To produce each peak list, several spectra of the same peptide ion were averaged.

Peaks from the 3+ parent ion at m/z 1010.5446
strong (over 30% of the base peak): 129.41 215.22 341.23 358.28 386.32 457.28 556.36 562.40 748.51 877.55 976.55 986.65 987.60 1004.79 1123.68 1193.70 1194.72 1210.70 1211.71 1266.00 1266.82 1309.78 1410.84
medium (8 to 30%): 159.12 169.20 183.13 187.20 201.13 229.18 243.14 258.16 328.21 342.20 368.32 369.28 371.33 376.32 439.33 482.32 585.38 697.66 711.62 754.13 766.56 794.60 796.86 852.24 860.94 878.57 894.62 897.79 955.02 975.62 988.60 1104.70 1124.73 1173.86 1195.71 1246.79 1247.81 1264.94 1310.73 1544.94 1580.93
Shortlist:
- VDLEVKPKPDNTIGLTVSFVESVWSAAK	99%
Modified residues: none
Chemical formula: C138H221N33O43
Calculated monoisotopic mass: 3028.6121 Da
Share of listed intensity explained: 53%
Bonds covered: 17 of 27
Stretches of unproven order: V1-D2, P7-D10, N11-I13, S22-V23, S25-K28
Fragment ions:
- y11, 1210.70
- b4, 457.28
- y12, 1309.78
- y11-NH3, 1193.70
- y10, 1123.68
- y11 M+1, 1211.71
- y5, 562.40
- b5, 556.36
- y8, 877.55
- b2, 215.22
- y13, 1410.84
- y4-H2O, 358.28
- y7, 748.51
- parent-H2O^3, 1004.79
- y9, 976.55
- y4, 376.32
- b16-H2O^2, 852.24
- b10-NH3, 1104.70
- a2, 187.20
- b3, 328.21
- y15, 1580.93
- b4-H2O or y8^2, 439.33
- y2-NH3, 201.13
- Imm-W, 159.12
- y10 M+1, 1124.73
- y12 M+1, 1310.73
- b16^2, 860.94
- y18^2, 955.02
- b4^2, 229.18
- b14^2, 754.13
- y22^2, 1173.86
- y8 M+1, 878.57

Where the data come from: Source organism: Zea mays. Fragmentation | HCD. The fragment scans are low resolution (about ±0.5 m/z).